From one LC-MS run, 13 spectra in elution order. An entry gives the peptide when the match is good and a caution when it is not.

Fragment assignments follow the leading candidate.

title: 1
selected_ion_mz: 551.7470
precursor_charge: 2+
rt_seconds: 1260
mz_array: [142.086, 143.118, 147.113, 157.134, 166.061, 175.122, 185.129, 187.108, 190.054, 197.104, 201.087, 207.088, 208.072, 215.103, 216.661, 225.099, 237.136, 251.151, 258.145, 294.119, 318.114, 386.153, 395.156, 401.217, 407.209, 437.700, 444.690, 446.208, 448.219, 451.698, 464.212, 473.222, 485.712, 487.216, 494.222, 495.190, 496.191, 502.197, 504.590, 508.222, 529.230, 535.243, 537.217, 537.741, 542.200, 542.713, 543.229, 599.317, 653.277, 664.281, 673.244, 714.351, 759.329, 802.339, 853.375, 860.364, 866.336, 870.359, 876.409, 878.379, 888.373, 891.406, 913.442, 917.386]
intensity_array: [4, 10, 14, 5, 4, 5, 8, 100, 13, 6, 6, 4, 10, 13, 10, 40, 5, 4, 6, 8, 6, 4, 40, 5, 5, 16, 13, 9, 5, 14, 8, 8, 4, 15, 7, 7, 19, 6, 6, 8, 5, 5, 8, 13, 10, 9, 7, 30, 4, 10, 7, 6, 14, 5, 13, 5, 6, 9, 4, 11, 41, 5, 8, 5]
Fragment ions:
y1: 175.12
y3: 401.22
y5: 599.32
y6: 714.35
y8: 913.44
b1: 190.05
b2: 318.11
y8-H2O 2+: 448.22
prec-NH3 2+: 543.23
Proposed peptide: [Acetyl]-M[Oxidation]QADPTPER (90%)

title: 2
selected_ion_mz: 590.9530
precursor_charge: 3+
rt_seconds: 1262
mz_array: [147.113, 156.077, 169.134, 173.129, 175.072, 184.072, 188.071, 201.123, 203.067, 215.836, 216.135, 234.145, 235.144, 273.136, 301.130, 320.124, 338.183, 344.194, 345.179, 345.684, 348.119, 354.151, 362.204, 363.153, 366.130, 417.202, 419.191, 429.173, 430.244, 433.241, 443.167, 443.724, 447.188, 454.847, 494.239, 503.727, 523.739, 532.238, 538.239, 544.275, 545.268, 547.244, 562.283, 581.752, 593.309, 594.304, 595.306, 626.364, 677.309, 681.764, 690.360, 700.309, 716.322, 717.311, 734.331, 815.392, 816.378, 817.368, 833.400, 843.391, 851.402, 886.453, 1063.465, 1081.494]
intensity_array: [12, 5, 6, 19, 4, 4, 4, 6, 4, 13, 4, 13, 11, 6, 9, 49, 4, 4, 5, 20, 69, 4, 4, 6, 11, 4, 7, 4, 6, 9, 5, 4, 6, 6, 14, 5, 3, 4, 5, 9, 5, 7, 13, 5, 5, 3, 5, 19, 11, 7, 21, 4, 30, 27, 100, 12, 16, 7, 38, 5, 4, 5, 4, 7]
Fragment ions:
y4: 494.24
y5: 593.31
y6: 690.36
y6 2+: 345.68
b2: 201.12
b5: 594.30
b8: 851.40
b10: 1081.49
y4-CH4SO: 430.24
y6-CH4SO: 626.36
b8-H2O 2+: 417.20
a2: 173.13
Proposed peptide: TVQQHAGETEPVATM[Oxidation]R (90%)

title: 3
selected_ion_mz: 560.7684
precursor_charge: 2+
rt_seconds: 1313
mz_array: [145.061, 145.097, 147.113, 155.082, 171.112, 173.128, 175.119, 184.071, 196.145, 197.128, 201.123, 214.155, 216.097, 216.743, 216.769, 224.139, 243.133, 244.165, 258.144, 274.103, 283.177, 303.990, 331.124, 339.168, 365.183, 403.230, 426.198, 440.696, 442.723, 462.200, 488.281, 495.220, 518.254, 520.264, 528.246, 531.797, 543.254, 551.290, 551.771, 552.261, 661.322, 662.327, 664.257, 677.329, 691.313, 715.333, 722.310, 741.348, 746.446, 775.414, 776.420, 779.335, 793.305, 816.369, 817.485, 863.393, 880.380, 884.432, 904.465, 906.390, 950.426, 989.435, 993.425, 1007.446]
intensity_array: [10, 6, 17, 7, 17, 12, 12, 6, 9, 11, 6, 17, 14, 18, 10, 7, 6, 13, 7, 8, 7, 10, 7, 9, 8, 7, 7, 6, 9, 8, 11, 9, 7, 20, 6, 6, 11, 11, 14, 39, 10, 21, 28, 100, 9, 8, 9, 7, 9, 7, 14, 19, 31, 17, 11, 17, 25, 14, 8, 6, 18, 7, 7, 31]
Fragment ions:
y1: 147.11
y6: 677.33
y6 2+: 339.17
y8: 863.39
y9: 950.43
y10: 1007.45
b2: 171.11
b3: 258.14
y10-H2O: 989.44
y10-H2O 2+: 495.22
b5-H2O: 426.20
prec-NH3 2+: 552.26
int SGE: 274.10
int GSGE: 331.12
Proposed peptide: LGSGEPSC[Carbamidomethyl]SVK (99%)

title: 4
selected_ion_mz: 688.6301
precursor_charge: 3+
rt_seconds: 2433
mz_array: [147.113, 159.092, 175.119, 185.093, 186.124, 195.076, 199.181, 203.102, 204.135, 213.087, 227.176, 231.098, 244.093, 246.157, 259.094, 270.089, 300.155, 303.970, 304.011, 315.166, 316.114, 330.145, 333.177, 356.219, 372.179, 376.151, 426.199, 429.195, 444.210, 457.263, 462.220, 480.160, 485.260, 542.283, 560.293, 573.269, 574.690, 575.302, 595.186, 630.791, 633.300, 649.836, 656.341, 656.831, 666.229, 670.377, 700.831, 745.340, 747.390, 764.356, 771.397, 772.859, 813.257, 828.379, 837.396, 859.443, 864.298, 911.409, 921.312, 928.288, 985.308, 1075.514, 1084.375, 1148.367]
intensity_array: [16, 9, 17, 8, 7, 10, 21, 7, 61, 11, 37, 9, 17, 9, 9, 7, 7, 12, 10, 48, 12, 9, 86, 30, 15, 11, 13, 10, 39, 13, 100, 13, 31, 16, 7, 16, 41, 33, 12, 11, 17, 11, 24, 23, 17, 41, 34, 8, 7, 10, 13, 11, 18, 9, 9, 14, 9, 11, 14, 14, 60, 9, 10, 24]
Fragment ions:
y1: 175.12
y2: 246.16
y7: 859.44
y9: 1075.51
y12 2+: 700.83
y14 2+: 772.86
b2: 244.09
y15-H2O 2+: 828.38
Proposed peptide: DQM[Oxidation]EGSPNNSESFEHLAR (90%)

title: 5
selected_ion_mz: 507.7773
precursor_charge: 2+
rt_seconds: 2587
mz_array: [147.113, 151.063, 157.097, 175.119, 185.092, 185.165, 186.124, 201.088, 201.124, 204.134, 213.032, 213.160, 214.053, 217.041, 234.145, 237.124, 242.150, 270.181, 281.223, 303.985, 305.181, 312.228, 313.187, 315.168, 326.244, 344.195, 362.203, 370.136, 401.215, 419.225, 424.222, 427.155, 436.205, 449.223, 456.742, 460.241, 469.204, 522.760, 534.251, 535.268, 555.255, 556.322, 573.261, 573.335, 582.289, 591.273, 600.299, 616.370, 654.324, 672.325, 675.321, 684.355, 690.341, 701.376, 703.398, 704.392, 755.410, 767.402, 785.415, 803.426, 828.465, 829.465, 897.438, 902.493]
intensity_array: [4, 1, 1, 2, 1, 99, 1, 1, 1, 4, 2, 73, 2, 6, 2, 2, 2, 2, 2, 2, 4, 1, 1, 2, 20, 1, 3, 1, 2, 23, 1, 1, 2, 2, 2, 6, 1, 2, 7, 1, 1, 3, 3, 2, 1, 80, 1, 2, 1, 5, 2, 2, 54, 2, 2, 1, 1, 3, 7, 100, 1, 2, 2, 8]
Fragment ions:
y1: 147.11
y2: 234.15
y4: 460.24
y6: 701.38
b2: 201.09
y6-NH3: 684.36
b4-H2O: 424.22
Proposed peptide: EALQLPESK (90%)

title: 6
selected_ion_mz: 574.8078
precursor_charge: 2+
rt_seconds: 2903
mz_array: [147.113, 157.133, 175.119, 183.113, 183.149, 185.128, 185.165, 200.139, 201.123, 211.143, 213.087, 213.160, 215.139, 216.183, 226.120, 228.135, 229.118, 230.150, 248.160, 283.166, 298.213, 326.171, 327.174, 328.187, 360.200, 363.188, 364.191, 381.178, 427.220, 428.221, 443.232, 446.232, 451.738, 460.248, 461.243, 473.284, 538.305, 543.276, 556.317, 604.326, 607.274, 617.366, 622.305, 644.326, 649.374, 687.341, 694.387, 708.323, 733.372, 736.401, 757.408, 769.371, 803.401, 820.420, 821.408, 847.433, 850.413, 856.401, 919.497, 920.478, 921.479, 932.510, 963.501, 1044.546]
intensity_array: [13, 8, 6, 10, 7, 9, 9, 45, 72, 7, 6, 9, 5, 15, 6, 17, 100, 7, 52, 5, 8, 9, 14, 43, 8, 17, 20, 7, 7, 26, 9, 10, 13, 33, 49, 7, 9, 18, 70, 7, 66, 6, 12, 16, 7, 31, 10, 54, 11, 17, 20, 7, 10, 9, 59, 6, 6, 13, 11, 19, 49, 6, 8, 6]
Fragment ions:
y1: 147.11
y7: 736.40
y9: 921.48
y9 2+: 461.24
b2: 228.14
y8-NH3: 847.43
a2: 200.14
Proposed peptide: NLGQSGNFALK (90%)
Likely also present: DLVLTPEM[Oxidation]SK (2+), giving b2 229.12, b3 328.19, y3 381.18, y5 607.27, y6 708.32, y7 821.41, y8 920.48

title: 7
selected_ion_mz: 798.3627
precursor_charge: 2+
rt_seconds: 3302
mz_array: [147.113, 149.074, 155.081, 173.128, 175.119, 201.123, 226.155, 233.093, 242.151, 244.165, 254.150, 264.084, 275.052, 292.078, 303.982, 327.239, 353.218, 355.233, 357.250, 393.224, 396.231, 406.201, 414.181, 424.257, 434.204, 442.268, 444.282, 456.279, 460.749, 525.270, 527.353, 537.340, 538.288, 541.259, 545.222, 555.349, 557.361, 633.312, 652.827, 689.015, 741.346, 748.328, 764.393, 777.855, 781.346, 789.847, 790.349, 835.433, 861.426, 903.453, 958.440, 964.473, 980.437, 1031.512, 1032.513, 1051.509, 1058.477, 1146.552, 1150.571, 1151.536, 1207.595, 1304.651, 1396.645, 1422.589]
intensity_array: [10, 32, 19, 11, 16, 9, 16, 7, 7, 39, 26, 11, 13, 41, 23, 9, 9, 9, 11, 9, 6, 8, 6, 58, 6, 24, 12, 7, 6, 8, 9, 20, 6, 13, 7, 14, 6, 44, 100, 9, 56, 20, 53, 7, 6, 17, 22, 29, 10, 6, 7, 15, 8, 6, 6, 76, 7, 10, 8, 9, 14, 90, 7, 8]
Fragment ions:
y1: 175.12
y6: 764.39
y7: 835.43
y8: 964.47
y9: 1051.51
y10: 1150.57
y11: 1207.60
y12: 1304.65
y12 2+: 652.83
b2: 292.08
b5: 545.22
a2: 264.08
prec-NH3 2+: 789.85
int PG: 155.08
int PGV: 254.15
int C[Carbamidomethyl]PGV: 414.18
int PGVSEA: 541.26
prec-NH3 2+ isotope: 790.35
Proposed peptide: MC[Carbamidomethyl]PGVSEAPELYSR (99%)

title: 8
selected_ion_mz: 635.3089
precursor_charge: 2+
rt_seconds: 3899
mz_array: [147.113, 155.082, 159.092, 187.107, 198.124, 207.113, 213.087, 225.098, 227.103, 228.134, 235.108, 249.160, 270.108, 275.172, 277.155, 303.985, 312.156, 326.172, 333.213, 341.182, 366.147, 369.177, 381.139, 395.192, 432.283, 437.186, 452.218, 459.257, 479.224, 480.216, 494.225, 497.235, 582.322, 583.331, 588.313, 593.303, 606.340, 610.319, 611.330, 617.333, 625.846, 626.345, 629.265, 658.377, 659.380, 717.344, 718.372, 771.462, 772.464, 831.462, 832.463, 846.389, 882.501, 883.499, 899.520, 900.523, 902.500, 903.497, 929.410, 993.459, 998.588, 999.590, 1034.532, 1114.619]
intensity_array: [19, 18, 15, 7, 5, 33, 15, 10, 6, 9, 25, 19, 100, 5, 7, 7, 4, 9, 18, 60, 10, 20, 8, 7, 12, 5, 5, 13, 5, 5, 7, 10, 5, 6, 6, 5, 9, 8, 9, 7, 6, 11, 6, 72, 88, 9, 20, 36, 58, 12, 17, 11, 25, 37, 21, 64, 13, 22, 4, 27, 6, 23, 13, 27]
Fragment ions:
y5: 588.31
y6: 717.34
y7: 846.39
y8: 993.46
y8 2+: 497.24
b2: 277.16
a2: 249.16
Proposed peptide: YLFEEDNLAR (90%)
Likely also present: GPDVQLPEVSVK (2+), giving y1 147.11, b2 155.08, b3 270.11, y3 333.21, b4 369.18, y4 432.28, b6 610.32, y6 658.38, y7 771.46, y8 899.52, y9 998.59

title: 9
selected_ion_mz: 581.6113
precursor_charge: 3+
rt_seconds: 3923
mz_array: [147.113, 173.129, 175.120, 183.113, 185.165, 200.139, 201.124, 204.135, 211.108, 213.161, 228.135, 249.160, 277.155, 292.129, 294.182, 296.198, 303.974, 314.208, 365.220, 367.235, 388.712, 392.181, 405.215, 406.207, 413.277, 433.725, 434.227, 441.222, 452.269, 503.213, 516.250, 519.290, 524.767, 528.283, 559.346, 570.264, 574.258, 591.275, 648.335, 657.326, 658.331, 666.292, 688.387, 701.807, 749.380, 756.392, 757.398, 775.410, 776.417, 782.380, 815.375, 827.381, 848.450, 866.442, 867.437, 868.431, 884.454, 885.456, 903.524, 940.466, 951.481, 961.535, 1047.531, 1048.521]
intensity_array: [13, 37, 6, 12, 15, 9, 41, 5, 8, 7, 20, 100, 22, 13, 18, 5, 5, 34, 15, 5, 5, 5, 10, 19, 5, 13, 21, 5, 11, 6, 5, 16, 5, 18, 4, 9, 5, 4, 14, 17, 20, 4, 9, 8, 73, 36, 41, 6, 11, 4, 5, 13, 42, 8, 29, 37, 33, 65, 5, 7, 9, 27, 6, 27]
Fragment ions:
y1: 175.12
y3: 441.22
y4: 570.26
y6: 827.38
y7: 940.47
y10 2+: 666.29
y11 2+: 701.81
y13 2+: 815.38
b2: 228.14
b2-NH3: 211.11
a2: 200.14
Proposed peptide: INLAEDM[Oxidation]LAWEHER (90%)
Likely also present: SLLVTELGSSR (2+), giving b2 201.12, b3 314.21, y4 406.21, b4 413.28, y5 519.29, y6 648.34, y7 749.38, y8 848.45, y9 961.54

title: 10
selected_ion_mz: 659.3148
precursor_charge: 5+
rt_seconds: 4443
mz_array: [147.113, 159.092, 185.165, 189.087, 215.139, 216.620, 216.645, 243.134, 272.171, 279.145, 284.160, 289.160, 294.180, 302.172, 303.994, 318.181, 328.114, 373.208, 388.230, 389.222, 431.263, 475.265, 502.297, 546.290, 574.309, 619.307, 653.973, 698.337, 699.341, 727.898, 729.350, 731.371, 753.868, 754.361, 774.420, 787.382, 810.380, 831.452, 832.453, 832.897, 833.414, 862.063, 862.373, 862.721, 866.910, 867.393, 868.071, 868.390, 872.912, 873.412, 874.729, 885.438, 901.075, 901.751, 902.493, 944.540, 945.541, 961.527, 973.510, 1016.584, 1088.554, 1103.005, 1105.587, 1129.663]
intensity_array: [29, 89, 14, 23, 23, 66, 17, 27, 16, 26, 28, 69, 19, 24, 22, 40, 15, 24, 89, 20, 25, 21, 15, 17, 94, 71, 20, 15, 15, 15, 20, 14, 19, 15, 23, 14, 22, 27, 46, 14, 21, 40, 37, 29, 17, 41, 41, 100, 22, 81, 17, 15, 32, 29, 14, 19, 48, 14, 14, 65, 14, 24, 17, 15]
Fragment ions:
y3: 289.16
y4: 388.23
y5: 574.31
y11: 1088.55
b20 2+: 1103.01
y5-NH3 2+: 279.15
imm. W: 159.09
Proposed peptide: AGQDHVDFGSTEPHTVLFHEPGSSSVWVGGR (60%)
Likely also present: TSIAIDTIINQK (2+), giving y1 147.11, b2 189.09, b3 302.17, b4 373.21, y4 502.30, y7 831.45, y8 944.54

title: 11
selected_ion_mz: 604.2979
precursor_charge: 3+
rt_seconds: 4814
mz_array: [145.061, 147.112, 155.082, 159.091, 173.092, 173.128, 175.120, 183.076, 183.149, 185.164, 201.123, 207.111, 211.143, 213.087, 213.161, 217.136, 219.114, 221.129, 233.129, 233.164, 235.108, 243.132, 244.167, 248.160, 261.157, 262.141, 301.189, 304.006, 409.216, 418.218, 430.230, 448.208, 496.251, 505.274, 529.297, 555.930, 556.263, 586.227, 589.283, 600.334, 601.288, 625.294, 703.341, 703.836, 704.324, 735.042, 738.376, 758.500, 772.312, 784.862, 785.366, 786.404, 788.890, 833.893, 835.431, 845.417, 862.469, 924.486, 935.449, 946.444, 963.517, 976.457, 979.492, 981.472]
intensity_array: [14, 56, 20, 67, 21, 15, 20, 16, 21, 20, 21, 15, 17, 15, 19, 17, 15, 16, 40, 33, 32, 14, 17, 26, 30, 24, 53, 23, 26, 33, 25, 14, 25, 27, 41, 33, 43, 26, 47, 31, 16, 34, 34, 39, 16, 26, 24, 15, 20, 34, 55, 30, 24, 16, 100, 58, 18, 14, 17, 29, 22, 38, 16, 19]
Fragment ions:
y1: 175.12
y3: 409.22
y4: 496.25
y5: 625.29
y6: 738.38
y7: 835.43
y7 2+: 418.22
y13 2+: 788.89
b2: 235.11
b7: 845.42
b8: 976.46
a2: 207.11
Proposed peptide: SFPRDELMPLESAYR (99%)

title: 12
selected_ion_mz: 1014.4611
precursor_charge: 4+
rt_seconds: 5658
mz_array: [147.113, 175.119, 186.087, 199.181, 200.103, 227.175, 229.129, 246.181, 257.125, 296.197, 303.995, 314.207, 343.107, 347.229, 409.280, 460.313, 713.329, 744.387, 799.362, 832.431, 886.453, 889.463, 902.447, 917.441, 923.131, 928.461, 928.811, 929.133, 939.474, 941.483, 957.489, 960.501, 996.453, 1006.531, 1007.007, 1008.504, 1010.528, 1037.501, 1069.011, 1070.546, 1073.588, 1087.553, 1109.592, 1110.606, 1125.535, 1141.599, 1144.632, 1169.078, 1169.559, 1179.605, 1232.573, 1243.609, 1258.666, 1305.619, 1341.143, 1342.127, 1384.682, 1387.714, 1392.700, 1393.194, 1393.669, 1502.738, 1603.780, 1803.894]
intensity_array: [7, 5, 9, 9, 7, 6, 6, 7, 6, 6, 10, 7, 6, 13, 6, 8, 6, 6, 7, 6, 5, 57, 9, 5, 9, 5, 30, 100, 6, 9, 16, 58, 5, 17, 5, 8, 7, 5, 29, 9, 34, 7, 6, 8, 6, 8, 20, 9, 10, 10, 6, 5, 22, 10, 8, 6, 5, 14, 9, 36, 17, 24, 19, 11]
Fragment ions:
y1: 175.12
y8: 941.48
y15 2+: 799.36
y20 2+: 1069.01
y21 2+: 1125.54
y22 2+: 1169.08
y25 2+: 1305.62
y26 2+: 1341.14
y13-H2O 2+: 713.33
b3-H2O: 343.11
Proposed peptide: [Acetyl]-ASC[Carbamidomethyl]PDSDNSWVLAGSESLPVETLGPESGNDPESERAPR (60%)

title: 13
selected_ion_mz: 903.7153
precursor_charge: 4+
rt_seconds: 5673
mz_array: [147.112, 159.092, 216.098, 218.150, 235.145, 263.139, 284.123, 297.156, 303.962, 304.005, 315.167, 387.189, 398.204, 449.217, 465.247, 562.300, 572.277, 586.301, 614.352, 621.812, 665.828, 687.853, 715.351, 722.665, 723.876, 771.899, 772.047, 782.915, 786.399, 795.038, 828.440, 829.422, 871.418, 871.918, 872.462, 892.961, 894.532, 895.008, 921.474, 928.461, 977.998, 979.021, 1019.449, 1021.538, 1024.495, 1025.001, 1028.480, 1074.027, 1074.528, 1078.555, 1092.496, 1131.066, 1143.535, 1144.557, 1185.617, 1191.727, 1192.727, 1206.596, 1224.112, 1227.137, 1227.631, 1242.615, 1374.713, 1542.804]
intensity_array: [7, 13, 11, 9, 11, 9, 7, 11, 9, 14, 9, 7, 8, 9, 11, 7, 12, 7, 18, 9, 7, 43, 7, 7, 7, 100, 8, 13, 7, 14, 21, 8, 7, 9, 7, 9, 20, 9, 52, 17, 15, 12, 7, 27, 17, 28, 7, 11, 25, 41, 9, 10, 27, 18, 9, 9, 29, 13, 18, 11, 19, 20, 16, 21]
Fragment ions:
y1: 147.11
y9: 1078.56
y10: 1206.60
y12: 1374.71
y12 2+: 687.85
y14: 1542.80
y14 2+: 771.90
y15 2+: 828.44
y16 2+: 892.96
y17 2+: 921.47
y18 2+: 978.00
y19 2+: 1021.54
y22 2+: 1185.62
b5: 586.30
b6: 715.35
b8: 928.46
b11: 1143.54
b11 2+: 572.28
b12: 1242.62
b12 2+: 621.81
b16 2+: 829.42
int SQ: 216.10
int YV-CO: 235.15
int YV: 263.14
int PAQ: 297.16
int VSQ: 315.17
int SLGE: 387.19
int VHVE: 465.25
int PAPAQP: 562.30
Proposed peptide: SYVHVENVSGAVSQLSLGEIPAPAQPFVSSEERK (90%)

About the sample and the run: Biological source: Bos taurus. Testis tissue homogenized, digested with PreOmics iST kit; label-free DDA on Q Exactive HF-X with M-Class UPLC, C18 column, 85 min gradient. Sample conditions: material: testes parenchyma. Protein digestion was performed with trypsin. Peptide fragmentation: HCD.